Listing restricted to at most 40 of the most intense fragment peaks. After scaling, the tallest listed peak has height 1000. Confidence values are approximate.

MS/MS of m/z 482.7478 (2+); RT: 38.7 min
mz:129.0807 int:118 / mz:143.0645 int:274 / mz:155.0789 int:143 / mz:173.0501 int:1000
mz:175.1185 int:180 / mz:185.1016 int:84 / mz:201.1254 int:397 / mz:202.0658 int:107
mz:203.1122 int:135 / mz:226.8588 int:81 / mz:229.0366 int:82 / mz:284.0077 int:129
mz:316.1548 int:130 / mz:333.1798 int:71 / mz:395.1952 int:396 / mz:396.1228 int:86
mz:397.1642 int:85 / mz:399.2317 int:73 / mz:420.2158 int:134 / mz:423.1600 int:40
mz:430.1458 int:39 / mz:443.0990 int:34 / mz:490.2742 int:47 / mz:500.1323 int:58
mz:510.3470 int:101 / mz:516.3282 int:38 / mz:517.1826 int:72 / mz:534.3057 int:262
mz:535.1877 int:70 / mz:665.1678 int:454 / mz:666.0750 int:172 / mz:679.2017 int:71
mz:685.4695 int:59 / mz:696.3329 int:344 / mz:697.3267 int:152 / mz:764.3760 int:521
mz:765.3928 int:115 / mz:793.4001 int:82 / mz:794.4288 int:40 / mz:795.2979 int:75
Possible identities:
- SLVMNSSAR (prob. 0.99)
Mass error: +0.3 ppm
Intensity explained: 22%
Bond coverage: 4 of 8
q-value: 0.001
Protein: ABC-type glutathione-S-conjugate transporter (abcc6a, E7F118)
Taxon: Danio rerio
Neutral mass: 963.481 Da
Assigned peaks:
y1 175.1185
y3 333.1798
y4 420.2158
y7 764.3760
b2 201.1254
y3-NH3 316.1548

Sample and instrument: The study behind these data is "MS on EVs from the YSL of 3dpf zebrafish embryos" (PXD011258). Source species: Danio rerio. Protease: trypsin. Peptides were fragmented with HCD and the spectra were recorded on LTQ Orbitrap.